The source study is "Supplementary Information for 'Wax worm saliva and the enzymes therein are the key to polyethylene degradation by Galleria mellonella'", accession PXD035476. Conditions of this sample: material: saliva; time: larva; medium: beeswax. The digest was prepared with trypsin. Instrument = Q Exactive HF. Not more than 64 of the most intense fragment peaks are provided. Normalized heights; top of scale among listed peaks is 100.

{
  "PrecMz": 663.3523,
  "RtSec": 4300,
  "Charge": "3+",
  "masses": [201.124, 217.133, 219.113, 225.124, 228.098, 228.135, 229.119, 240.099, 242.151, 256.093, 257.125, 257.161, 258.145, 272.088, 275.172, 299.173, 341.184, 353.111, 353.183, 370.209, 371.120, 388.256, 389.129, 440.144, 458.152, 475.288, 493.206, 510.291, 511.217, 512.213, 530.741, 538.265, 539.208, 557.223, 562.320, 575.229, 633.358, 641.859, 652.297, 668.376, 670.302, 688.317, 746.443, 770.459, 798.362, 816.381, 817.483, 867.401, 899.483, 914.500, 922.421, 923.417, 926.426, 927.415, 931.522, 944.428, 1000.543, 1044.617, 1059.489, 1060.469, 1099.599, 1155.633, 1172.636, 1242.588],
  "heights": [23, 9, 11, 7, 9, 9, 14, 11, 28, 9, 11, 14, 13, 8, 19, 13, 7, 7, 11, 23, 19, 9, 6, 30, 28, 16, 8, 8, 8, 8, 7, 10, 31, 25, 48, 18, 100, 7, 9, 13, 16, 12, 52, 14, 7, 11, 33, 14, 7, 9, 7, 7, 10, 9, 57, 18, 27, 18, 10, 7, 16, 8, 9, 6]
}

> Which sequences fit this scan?
EGSDSVLQQLNALASSLQK - very strong

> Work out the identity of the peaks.
201.124 (int SL); 228.135 (int LN); 242.151 (int LQ); 256.093 (b3-H2O); 257.125 (int QQ); 257.161 (y2-H2O); 258.145 (y2-NH3); 275.172 (y2); 299.173 (int LNA); 370.209 (int LQQ); 371.120 (b4-H2O); 388.256 (y3); 389.129 (b4); 458.152 (b5-H2O); 475.288 (y4); 557.223 (b6-H2O); 562.320 (y5); 575.229 (b6); 633.358 (y6); 641.859 (y12-H2O++); 670.302 (b7-H2O); 688.317 (b7); 746.443 (y7); 798.362 (b8-H2O); 816.381 (b8); 817.483 (y8); 914.500 (y9-NH3); 926.426 (b9-H2O); 927.415 (b9-NH3); 931.522 (y9); 944.428 (b9); 1044.617 (y10); 1155.633 (y11-NH3); 1242.588 (b12)